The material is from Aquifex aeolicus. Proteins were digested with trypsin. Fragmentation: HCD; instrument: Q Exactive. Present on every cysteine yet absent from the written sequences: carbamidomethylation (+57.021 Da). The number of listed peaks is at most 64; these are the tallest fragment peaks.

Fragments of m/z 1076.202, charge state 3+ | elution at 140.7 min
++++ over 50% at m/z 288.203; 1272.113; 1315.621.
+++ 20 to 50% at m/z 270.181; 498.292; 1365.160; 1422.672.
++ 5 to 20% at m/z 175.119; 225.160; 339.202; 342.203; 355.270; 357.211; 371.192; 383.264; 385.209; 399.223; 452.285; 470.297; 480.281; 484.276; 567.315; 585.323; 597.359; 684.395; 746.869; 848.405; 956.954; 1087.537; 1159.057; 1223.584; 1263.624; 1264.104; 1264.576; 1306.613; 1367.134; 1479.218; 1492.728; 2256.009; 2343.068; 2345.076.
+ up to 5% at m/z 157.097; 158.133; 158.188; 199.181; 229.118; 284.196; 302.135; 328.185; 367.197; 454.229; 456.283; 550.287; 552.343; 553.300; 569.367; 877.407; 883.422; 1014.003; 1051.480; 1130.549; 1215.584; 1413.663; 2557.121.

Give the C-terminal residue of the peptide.
R = arginine.

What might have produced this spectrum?
  VGLIDVSPEGSFLFSADEEENRLGVYDLR - firm

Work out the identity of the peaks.
157.097 [b2], 175.119 [y1], 229.118 [internal-ID], 270.181 [b3], 284.196 [internal-GLI], 288.203 [y2], 302.135 [internal-DVS], 328.185 [internal-IDV], 342.203 [internal-LID], 355.270 [a4], 383.264 [b4], 399.223 [internal-GLID], 470.297 [a5], 480.281 [b5-H2O], 498.292 [b5], 553.300 [y9²⁺], 569.367 [a6], 597.359 [b6], 684.395 [b7], 746.869 [y12²⁺], 883.422 [y15²⁺], 956.954 [y16²⁺], 1130.549 [y19²⁺], 1159.057 [y20²⁺], 1223.584 [y21²⁺], 1272.113 [y22²⁺], 1306.613 [y23-H2O²⁺], 1315.621 [y23²⁺], 1365.160 [y24²⁺], 1413.663 [y25-H2O²⁺], 1422.672 [y25²⁺], 1479.218 [y26²⁺], 1492.728 [y12]